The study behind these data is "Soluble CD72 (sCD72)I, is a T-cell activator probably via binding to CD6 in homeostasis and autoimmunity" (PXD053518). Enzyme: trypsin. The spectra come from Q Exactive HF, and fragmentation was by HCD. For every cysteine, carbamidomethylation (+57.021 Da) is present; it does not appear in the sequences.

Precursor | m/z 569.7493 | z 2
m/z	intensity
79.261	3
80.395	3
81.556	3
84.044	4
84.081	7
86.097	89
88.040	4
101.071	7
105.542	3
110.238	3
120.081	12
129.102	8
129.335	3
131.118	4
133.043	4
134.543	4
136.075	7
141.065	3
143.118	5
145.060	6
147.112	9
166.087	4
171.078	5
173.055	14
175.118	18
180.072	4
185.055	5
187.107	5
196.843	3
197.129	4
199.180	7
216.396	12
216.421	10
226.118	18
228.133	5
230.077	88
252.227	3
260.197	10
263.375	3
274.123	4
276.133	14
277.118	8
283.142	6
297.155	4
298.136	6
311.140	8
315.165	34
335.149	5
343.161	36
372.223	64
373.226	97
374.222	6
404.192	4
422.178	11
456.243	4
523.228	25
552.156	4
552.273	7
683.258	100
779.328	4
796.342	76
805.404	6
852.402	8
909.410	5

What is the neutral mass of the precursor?
Mass (neutral) 1137.484 Da, computed as (m/z − 1.00728) × 2.

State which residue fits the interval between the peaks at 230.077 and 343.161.
Spacing 113.084 -> leucine or isoleucine (L/I), residue mass 113.084.

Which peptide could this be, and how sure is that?
DGGLICTSCR
Estimated confidence: strong, 90%

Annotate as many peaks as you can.
  683.258 y5
  86.097 imm L/I
  230.077 b3
  796.342 y6
  343.161 b4
  315.165 a4
  523.228 y4
  175.118 y1
  173.055 b2
  422.178 y3
  145.060 a2
  228.133 internal-GGL
  335.149 y2
  88.040 a1
  133.043 imm C(cam)
  274.123 internal-IC
  456.243 b5

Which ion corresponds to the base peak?
The ion at m/z 683.258 is y5, corresponding to the last 5 residues (CTSCR), charge 1+.

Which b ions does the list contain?
b2, b3, b4 and b5.

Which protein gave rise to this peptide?
Coronin-1A (CORO1A, P31146), residues 187 to 196.

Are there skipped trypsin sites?
None present.